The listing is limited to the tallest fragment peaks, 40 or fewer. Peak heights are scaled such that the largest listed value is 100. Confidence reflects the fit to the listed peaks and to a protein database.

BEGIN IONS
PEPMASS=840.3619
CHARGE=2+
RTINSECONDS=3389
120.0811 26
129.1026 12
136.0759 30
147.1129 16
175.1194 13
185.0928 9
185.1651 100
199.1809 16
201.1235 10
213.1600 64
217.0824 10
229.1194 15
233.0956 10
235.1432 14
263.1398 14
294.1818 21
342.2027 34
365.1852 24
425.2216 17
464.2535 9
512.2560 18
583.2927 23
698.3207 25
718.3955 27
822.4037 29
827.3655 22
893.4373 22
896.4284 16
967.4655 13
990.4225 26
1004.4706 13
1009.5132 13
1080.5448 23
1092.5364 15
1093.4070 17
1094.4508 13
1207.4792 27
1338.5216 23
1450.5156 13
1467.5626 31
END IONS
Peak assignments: [(147.1129, "y1 +K"), (294.1818, "y2 +F"), (425.2216, "y3 +M"), (512.2560, "y4 +S"), (583.2927, "y5 +A"), (698.3207, "y6 +D"), (827.3655, "y7 +E"), (990.4225, "y8 +Y"), (1207.4792, "y10 +NC"), (1338.5216, "y11 +M"), (1467.5626, "y12 +E"), (213.1600, "b2 +LV"), (342.2027, "b3 +E"), (129.1026, "y1-H2O"), (185.1651, "a2"), (201.1235, "int(VE-CO)"), (229.1194, "int(VE)"), (120.0811, "imm(F)"), (136.0759, "imm(Y)")]
Possible identities:
* LVEMNCYEDASMFK (99%)
Mods: none
Formula: C72H110N16O24S3
Monoisotopic mass: 1678.7041 Da
Matched intensity: 62%
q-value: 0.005
Observed mass: 1678.709 Da

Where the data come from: The digestion used trypsin. MS2 fragmentation method: HCD.